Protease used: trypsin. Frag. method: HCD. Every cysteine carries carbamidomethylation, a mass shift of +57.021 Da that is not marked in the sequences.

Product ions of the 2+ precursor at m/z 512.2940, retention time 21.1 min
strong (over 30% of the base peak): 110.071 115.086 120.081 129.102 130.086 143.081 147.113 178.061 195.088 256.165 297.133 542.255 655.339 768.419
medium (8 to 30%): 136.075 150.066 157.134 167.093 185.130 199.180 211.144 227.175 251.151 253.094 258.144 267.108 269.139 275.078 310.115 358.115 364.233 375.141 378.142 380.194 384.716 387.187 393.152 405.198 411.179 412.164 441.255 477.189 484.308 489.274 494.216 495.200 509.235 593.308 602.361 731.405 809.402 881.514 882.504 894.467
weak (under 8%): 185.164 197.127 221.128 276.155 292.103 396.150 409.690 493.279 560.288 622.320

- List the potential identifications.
  * AALILHEEK: near certain, 99%

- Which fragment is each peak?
  * 147.113 = y1
* 276.155 = y2
* 405.198 = y3
* 542.255 = y4
* 655.339 = y5
* 768.419 = y6
* 384.716 = y6++
* 881.514 = y7
* 441.255 = y7++
* 143.081 = b2
* 256.165 = b3
* 129.102 = y1-H2O
* 130.086 = y1-NH3
* 258.144 = y2-H2O
* 387.187 = y3-H2O
* 115.086 = a2
* 364.233 = internal-ILH
* 378.142 = internal-HEE-H2O
* 380.194 = internal-LHE
* 396.150 = internal-HEE
* 493.279 = internal-ILHE
* 509.235 = internal-LHEE
* 110.071 = Imm-H